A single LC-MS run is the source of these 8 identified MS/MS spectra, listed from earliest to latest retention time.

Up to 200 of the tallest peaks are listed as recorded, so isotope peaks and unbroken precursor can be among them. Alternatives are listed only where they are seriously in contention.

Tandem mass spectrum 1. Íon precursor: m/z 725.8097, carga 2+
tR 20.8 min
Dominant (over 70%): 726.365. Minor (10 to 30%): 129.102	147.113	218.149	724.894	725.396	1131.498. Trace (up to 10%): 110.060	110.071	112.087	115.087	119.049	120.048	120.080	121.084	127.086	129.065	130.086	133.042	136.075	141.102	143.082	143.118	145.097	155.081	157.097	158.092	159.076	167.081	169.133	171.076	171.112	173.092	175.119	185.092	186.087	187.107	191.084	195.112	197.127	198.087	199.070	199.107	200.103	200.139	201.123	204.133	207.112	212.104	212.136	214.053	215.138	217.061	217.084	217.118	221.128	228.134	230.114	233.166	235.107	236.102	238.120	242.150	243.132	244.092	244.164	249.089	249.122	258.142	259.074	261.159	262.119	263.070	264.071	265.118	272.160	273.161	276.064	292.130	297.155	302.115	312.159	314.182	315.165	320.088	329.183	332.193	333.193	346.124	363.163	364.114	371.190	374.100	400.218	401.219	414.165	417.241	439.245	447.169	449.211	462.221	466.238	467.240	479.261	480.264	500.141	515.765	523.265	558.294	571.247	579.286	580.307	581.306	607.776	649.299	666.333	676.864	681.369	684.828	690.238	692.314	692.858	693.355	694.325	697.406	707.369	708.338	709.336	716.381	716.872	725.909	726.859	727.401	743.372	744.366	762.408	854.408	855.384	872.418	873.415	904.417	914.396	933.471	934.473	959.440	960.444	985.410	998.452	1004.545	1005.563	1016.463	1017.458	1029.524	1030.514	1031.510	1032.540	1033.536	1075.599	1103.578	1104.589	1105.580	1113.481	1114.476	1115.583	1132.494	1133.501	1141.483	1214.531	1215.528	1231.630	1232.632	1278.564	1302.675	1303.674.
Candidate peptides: {"ATM[+15.9949]DGSEYTFNAK": "99%"}
Assignments: 147.113 = y1 +K, 218.149 = y2 +A, 332.193 = y3 +N, 479.261 = y4 +F, 580.307 = y5 +T, 743.372 = y6 +Y, 872.418 = y7 +E, 959.440 = y8 +S, 1016.463 = y9 +G, 1131.498 = y10 +D, 173.092 = b2 +AT, 129.102 = y1-H2O, 130.086 = y1-NH3, 200.139 = y2-H2O, 201.123 = y2-NH3, 314.182 = y3-H2O, 315.165 = y3-NH3, 854.408 = y7-H2O, 855.384 = y7-NH3, 998.452 = y9-H2O, 1113.481 = y10-H2O, 1114.476 = y10-NH3, 1214.531 = y11-CH4SO, 155.081 = b2-H2O, 302.115 = b3-H2O, 690.238 = b7-H2O, 145.097 = a2, 292.130 = a3, 158.092 = internal-NA-CO, 186.087 = internal-NA, 199.070 = internal-SE-H2O, 217.084 = internal-SE, 221.128 = internal-TF-CO, 249.089 = internal-TM[+15.9949], 249.122 = internal-TF, 262.119 = internal-FN, 263.070 = internal-M[+15.9949]D, 265.118 = internal-YT, 320.088 = internal-M[+15.9949]DG, 363.163 = internal-TFN, 364.114 = internal-TM[+15.9949]D, 120.080 = immonium F, 136.075 = immonium Y, 121.084 = immonium F+i, 264.071 = internal-M[+15.9949]D+i, 333.193 = y3+i, 480.264 = y4+i, 581.306 = y5+i, 873.415 = y7+i, 960.444 = y8+i, 1017.458 = y9+i, 1132.494 = y10+i, 1133.501 = y10+2i, 1215.528 = y11-CH4SO+i

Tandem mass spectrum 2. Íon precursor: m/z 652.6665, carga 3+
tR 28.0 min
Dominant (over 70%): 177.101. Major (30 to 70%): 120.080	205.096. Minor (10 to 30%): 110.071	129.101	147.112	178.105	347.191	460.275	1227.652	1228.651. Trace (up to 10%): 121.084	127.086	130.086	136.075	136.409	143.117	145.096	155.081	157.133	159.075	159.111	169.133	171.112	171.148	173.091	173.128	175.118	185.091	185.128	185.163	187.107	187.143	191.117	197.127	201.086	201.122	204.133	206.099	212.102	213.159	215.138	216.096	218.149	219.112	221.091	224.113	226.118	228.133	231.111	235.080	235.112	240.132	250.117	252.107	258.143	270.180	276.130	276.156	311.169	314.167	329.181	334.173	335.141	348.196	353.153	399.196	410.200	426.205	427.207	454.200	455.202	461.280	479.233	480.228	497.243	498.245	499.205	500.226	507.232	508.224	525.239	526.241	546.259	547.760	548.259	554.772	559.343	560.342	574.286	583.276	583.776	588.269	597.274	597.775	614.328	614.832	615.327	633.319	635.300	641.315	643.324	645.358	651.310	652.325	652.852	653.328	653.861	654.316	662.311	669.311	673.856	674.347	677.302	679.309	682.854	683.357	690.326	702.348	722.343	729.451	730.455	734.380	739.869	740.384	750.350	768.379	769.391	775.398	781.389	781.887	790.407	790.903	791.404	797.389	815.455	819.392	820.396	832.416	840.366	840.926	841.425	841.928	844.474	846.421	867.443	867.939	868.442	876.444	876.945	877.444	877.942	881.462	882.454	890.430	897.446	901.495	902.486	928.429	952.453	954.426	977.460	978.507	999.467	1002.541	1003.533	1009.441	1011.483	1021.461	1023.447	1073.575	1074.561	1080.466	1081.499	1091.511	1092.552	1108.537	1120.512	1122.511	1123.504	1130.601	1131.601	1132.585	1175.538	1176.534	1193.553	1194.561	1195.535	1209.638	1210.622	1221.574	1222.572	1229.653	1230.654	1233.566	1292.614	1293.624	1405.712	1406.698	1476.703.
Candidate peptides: {"GFATTNHPGATGDGLVLAEK": "99%"}
Assignments: 147.112 = y1 +K, 276.156 = y2 +E, 347.191 = y3 +A, 460.275 = y4 +L, 559.343 = y5 +V, 729.451 = y7 +GL, 844.474 = y8 +D, 901.495 = y9 +G, 1002.541 = y10 +T, 1073.575 = y11 +A, 1130.601 = y12 +G, 1227.652 = y13 +P, 614.328 = y13^2, 682.854 = y14^2 +H, 790.407 = y16^2 +TN, 876.444 = y18^2 +AT, 205.096 = b2 +GF, 276.130 = b3 +A, 129.101 = y1-H2O, 130.086 = y1-NH3, 258.143 = y2-H2O, 329.181 = y3-H2O, 1209.638 = y13-H2O, 1210.622 = y13-NH3, 673.856 = y14-H2O^2, 674.347 = y14-NH3^2, 867.443 = y18-H2O^2, 867.939 = y18-NH3^2, 177.101 = a2, 127.086 = internal-PG-CO, 143.117 = internal-GL-CO, 145.096 = internal-AT-CO, 155.081 = internal-PG, 157.133 = internal-LA-CO, 159.075 = internal-TG, 171.112 = internal-GL, 173.091 = internal-AT, 185.128 = internal-LA, 185.163 = internal-LV-CO, 191.117 = internal-FA-CO, 201.086 = internal-AE, 213.159 = internal-LV, 216.096 = internal-TN, 219.112 = internal-FA, 224.113 = internal-NH-CO, 226.118 = internal-PGA, 252.107 = internal-NH, 270.180 = internal-GLV, 314.167 = internal-LAE, 353.153 = internal-TNH, 454.200 = internal-TTNH, 110.071 = immonium H, 120.080 = immonium F, 121.084 = immonium F+i, 178.105 = a2+i, 206.099 = b2+i, 348.196 = y3+i, 455.202 = internal-TTNH+i, 461.280 = y4+i, 560.342 = y5+i, 614.832 = y13^2+i, 683.357 = y14^2+i, 730.455 = y7+i, 790.903 = y16^2+i, 791.404 = y16^2+2i, 868.442 = y18-NH3^2+i, 876.945 = y18^2+i, 877.444 = y18^2+2i, 877.942 = y18^2+3i, 1131.601 = y12+i, 1228.651 = y13+i, 1229.653 = y13+2i, 1230.654 = y13+3i

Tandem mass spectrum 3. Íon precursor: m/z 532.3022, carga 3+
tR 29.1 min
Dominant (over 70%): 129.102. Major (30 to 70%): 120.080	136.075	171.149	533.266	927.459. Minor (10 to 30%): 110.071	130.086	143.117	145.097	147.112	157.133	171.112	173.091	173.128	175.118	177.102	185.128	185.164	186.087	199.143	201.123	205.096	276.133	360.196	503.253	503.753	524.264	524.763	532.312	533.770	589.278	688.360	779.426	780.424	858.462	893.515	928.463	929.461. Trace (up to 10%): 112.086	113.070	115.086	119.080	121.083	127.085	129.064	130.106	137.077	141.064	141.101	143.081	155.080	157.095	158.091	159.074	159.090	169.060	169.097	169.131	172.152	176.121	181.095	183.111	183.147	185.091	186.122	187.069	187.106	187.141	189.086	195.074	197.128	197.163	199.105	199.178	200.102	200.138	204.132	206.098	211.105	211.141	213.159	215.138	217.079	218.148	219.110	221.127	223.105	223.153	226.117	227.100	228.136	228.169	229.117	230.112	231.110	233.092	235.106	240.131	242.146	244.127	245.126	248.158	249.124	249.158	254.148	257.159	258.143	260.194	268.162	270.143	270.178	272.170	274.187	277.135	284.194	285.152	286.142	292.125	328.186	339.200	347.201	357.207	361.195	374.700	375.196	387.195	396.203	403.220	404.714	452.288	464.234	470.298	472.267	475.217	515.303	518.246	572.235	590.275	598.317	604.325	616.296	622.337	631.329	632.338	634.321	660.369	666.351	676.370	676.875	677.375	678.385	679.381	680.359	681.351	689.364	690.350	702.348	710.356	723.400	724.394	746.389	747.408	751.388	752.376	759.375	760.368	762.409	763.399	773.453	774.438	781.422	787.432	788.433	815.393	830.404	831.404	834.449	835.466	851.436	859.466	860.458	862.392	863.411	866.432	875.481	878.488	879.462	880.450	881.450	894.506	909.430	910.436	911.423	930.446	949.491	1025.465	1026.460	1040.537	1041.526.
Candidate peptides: {"VVEVKIPAGINDGQR": "99%"}
Assignments: 175.118 = y1 +R, 360.196 = y3 +GQ, 475.217 = y4 +D, 589.278 = y5 +N, 702.348 = y6 +I, 759.375 = y7 +G, 830.404 = y8 +A, 927.459 = y9 +P, 464.234 = y9^2, 1040.537 = y10 +I, 199.143 = b2 +VV, 328.186 = b3 +E, 158.091 = y1-NH3, 572.235 = y5-NH3, 910.436 = y9-NH3, 171.149 = a2, 226.117 = internal-PAG, 285.152 = internal-GIN, 339.200 = internal-IPAG, 470.298 = internal-EVKI, 112.086 = immonium R-NH3, 172.152 = a2+i, 176.121 = y1+i, 831.404 = y8+i, 928.463 = y9+i, 929.461 = y9+2i

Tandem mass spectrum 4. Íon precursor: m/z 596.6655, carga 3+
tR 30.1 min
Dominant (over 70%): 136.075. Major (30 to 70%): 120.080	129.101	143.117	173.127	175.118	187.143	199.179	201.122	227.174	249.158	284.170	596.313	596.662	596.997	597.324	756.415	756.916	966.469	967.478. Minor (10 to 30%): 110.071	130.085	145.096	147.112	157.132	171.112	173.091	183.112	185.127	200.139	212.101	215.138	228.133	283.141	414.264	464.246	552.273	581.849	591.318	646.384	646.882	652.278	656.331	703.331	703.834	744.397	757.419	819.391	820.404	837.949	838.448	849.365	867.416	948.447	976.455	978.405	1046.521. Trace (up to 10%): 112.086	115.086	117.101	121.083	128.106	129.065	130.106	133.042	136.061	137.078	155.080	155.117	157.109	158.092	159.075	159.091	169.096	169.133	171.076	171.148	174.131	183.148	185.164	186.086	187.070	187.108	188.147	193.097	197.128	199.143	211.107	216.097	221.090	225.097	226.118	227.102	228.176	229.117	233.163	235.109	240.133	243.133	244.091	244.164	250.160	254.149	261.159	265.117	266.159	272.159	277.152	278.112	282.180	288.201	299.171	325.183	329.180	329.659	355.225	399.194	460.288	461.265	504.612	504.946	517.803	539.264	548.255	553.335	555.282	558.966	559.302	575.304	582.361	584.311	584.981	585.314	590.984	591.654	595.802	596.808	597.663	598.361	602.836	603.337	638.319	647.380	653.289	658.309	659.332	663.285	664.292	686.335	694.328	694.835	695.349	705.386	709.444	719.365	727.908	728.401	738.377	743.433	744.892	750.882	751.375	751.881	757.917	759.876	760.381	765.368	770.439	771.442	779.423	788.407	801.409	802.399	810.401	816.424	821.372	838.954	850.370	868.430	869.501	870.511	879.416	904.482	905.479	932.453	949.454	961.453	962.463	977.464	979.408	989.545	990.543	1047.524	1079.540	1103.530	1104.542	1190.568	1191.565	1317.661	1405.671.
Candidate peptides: {"LYGYEKLPDRPPLAR": "99%"}
Assignments: 175.118 = y1 +R, 553.335 = y5, 709.444 = y6 +R, 355.225 = y6^2, 461.265 = y8^2 +PD, 517.803 = y9^2 +L, 581.849 = y10^2 +K, 646.384 = y11^2 +E, 727.908 = y12^2 +Y, 756.415 = y13^2 +G, 504.612 = y13^3, 837.949 = y14^2 +Y, 558.966 = y14^3, 277.152 = b2 +LY, 1079.540 = b9, 157.109 = y1-H2O, 158.092 = y1-NH3, 904.482 = y8-NH3, 249.158 = a2, 590.984 = prec-NH3^3, 596.662 = prec^3, 282.180 = internal-PLA, 112.086 = immonium R-NH3, 136.075 = immonium Y, 137.078 = immonium Y+i, 250.160 = a2+i, 504.946 = y13^3+i, 559.302 = y14^3+i, 596.997 = prec^3+i, 646.882 = y11^2+i, 647.380 = y11^2+2i, 756.916 = y13^2+i, 757.419 = y13^2+2i, 757.917 = y13^2+3i, 838.448 = y14^2+i, 838.954 = y14^2+2i, 905.479 = y8-NH3+i

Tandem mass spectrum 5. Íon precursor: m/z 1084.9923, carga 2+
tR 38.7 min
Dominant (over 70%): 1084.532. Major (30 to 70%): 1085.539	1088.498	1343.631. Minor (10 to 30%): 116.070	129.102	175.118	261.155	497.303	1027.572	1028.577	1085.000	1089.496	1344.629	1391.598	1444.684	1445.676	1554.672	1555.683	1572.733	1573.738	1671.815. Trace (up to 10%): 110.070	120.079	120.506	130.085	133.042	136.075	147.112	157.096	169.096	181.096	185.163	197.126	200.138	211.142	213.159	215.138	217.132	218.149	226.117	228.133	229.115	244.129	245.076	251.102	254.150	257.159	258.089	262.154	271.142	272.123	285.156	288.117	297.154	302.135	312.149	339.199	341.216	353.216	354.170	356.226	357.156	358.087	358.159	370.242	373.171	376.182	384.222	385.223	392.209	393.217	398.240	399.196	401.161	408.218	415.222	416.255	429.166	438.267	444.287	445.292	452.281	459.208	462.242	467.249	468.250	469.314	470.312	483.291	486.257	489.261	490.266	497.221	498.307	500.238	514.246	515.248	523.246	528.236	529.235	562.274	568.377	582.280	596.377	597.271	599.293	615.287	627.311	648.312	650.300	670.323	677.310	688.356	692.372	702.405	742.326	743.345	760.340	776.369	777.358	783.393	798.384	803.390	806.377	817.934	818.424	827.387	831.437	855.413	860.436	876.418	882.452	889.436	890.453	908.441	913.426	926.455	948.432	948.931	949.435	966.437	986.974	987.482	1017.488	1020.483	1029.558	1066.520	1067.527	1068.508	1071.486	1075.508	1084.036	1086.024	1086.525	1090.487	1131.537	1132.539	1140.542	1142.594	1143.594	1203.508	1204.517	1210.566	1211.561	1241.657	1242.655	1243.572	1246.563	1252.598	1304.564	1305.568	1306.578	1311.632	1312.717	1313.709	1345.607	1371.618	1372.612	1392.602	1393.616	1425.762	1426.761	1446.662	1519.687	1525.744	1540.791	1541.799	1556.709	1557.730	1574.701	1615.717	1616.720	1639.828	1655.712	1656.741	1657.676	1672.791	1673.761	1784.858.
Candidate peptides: {"GVDELTYSTDPDVEADVMGR": "99%"}
Assignments: 175.118 = y1 +R, 462.242 = y4 +VMG, 648.312 = y6 +AD, 777.358 = y7 +E, 876.418 = y8 +V, 1088.498 = y10 +PD, 1203.508 = y11 +D, 1304.564 = y12 +T, 1391.598 = y13 +S, 1554.672 = y14 +Y, 1655.712 = y15 +T, 157.096 = b2 +GV, 272.123 = b3 +D, 401.161 = b4 +E, 514.246 = b5 +L, 615.287 = b6 +T, 966.437 = b9 +YST, 1071.486 = y10-NH3, 760.340 = b7-H2O, 948.432 = b9-H2O, 1574.701 = b15-H2O, 129.102 = a2, 244.129 = a3, 373.171 = a4, 358.159 = internal-DEL, 459.208 = internal-DELT, 136.075 = immonium Y, 949.435 = b9-H2O+i, 1089.496 = y10+i, 1204.517 = y11+i, 1305.568 = y12+i, 1306.578 = y12+2i, 1392.602 = y13+i, 1393.616 = y13+2i, 1555.683 = y14+i

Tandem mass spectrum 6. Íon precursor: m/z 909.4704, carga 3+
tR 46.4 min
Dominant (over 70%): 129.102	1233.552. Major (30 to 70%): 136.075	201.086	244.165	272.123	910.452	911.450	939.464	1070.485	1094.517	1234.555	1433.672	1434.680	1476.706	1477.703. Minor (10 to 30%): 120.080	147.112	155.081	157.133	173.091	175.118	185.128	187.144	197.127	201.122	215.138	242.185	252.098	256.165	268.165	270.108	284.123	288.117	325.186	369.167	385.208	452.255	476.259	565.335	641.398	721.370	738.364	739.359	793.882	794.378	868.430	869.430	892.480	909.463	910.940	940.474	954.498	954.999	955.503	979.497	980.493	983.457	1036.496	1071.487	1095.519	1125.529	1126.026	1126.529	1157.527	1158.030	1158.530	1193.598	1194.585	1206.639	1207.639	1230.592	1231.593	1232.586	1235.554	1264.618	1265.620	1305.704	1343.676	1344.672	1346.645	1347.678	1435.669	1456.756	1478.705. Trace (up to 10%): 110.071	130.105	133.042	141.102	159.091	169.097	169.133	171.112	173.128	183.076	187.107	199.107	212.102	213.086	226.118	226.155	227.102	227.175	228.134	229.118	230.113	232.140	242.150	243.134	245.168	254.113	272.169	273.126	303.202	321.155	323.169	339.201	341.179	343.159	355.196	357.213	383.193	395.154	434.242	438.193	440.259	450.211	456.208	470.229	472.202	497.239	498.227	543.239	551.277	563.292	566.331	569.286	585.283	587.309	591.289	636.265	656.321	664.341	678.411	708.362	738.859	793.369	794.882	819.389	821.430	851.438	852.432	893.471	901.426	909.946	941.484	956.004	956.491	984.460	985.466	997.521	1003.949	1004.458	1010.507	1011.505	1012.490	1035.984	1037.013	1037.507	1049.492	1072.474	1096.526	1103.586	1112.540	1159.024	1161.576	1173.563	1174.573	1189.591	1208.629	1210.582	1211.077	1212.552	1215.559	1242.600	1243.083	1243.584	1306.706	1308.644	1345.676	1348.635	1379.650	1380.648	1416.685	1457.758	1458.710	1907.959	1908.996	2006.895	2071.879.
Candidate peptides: {"AIAEAEAYPGPSLIIGYAPC[+57.0215]ELHGVK": "99%"}
Assignments: 147.112 = y1 +K, 303.202 = y3 +GV, 440.259 = y4 +H, 939.464 = y8, 1010.507 = y9 +A, 1173.563 = y10 +Y, 1230.592 = y11 +G, 1343.676 = y12 +I, 1456.756 = y13 +I, 954.498 = y18^2, 185.128 = b2 +AI, 256.165 = b3 +A, 385.208 = b4 +E, 585.283 = b6 +AE, 656.321 = b7 +A, 819.389 = b8 +Y, 1157.527 = b12, 129.102 = y1-H2O, 497.239 = y9-NH3^2, 157.133 = a2, 357.213 = a4, 909.463 = prec^3, 110.071 = immonium H, 133.042 = immonium C(cam), 136.075 = immonium Y, 130.105 = y1-H2O+i, 940.474 = y8+i, 941.484 = y8+2i, 954.999 = y18^2+i, 955.503 = y18^2+2i, 956.004 = y18^2+3i, 1011.505 = y9+i, 1158.530 = b12+i, 1174.573 = y10+i, 1231.593 = y11+i, 1232.586 = y11+2i, 1344.672 = y12+i, 1345.676 = y12+2i, 1457.758 = y13+i

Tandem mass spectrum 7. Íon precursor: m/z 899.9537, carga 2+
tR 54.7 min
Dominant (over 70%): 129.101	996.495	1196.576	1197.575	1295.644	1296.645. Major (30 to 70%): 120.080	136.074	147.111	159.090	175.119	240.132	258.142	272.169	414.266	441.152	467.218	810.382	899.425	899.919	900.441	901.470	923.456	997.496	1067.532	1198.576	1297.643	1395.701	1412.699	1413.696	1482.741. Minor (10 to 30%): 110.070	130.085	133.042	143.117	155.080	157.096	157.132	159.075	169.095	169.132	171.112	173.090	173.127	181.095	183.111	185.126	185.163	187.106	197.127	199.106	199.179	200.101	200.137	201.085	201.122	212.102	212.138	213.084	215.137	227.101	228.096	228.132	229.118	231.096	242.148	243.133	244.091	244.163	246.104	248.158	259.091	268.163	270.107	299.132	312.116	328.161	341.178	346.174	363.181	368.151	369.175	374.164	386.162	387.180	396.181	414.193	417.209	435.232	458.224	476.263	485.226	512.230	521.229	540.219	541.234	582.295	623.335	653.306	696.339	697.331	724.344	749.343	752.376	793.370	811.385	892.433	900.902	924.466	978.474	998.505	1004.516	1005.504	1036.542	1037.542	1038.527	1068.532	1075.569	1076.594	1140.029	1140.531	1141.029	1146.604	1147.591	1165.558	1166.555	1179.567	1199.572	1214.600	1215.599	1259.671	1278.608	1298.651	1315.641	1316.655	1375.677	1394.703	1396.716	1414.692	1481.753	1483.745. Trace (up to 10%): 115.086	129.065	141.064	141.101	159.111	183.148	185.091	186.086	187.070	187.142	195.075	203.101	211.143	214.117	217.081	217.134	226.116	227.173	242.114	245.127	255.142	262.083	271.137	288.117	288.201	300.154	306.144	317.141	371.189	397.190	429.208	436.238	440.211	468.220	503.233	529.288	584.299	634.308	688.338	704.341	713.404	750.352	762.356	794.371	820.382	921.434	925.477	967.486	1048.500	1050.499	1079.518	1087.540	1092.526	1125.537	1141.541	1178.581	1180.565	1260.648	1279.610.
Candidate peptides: {"VGTEPTFAPFEFLDTK": "99%"}
Assignments: 147.111 = y1 +K, 248.158 = y2 +T, 363.181 = y3 +D, 476.263 = y4 +L, 623.335 = y5 +F, 752.376 = y6 +E, 996.495 = y8 +PF, 1067.532 = y9 +A, 1214.600 = y10 +F, 1315.641 = y11 +T, 1412.699 = y12 +P, 157.096 = b2 +VG, 258.142 = b3 +T, 387.180 = b4 +E, 130.085 = y1-NH3, 978.474 = y8-H2O, 1050.499 = y9-NH3, 1196.576 = y10-H2O, 1197.575 = y10-NH3, 240.132 = b3-H2O, 369.175 = b4-H2O, 129.101 = a2, 270.107 = internal-GTE-H2O, 288.117 = internal-GTE, 328.161 = internal-PTF-H2O, 346.174 = internal-PTF, 417.209 = internal-PTFA, 749.343 = internal-PFEFLD, 120.080 = immonium F, 750.352 = internal-PFEFLD+i, 997.496 = y8+i, 998.505 = y8+2i, 1068.532 = y9+i, 1198.576 = y10-NH3+i, 1199.572 = y10-NH3+2i, 1215.599 = y10+i, 1316.655 = y11+i, 1413.696 = y12+i, 1414.692 = y12+2i

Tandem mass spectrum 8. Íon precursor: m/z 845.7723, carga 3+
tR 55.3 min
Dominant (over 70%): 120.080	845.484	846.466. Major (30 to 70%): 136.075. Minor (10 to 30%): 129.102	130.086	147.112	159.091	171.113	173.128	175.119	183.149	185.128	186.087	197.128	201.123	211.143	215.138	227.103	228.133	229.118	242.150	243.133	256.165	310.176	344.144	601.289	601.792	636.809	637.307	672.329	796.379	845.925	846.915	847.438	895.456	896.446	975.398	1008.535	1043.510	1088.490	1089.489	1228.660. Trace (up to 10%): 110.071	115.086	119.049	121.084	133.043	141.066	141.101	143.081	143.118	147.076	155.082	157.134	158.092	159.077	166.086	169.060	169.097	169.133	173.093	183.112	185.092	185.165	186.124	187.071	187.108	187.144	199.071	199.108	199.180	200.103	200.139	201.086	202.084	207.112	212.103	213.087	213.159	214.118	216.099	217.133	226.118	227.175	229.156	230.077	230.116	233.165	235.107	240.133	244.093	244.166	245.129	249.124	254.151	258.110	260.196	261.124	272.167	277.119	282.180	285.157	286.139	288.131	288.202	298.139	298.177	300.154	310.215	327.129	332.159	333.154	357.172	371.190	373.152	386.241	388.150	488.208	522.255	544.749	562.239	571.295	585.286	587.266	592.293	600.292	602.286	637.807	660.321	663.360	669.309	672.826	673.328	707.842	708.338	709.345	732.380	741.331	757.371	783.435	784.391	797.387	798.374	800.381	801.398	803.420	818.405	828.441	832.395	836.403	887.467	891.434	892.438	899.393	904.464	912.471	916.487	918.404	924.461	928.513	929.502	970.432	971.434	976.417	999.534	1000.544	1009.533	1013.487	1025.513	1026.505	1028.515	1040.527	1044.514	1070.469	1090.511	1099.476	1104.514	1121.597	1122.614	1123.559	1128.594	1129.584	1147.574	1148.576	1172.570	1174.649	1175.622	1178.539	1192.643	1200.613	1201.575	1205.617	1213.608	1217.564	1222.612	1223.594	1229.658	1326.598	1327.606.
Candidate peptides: {"VAVM[+15.9949]QDEEGLIAAALLVSNDAVYK": "90%"}
Assignments: 147.112 = y1 +K, 310.176 = y2 +Y, 709.345 = y6, 796.379 = y7 +S, 895.456 = y8 +V, 1008.535 = y9 +L, 1121.597 = y10 +L, 1192.643 = y11 +A, 171.113 = b2 +VA, 975.398 = b9, 1088.490 = b10 +L, 1201.575 = b11 +I, 129.102 = y1-H2O, 130.086 = y1-NH3, 147.076 = y2-NH3^2, 1174.649 = y11-H2O, 1175.622 = y11-NH3, 929.502 = y18-H2O^2, 1070.469 = b10-H2O, 1326.598 = b13-NH3, 143.118 = a2, 214.118 = internal-AAA, 256.165 = internal-IAA, 286.139 = internal-DAV, 300.154 = internal-EGL, 136.075 = immonium Y, 797.387 = y7+i, 1009.533 = y9+i, 1089.489 = b10+i, 1327.606 = b13-NH3+i

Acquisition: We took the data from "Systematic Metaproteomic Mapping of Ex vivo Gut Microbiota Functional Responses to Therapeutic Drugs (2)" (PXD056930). Sample details: organism: human gut metagenome; material: feces (ex vivo cultured gut microbiota). Digestion of the proteins employed trypsin. The fragmentation method was HCD, and the measurements were made on Orbitrap Exploris 480.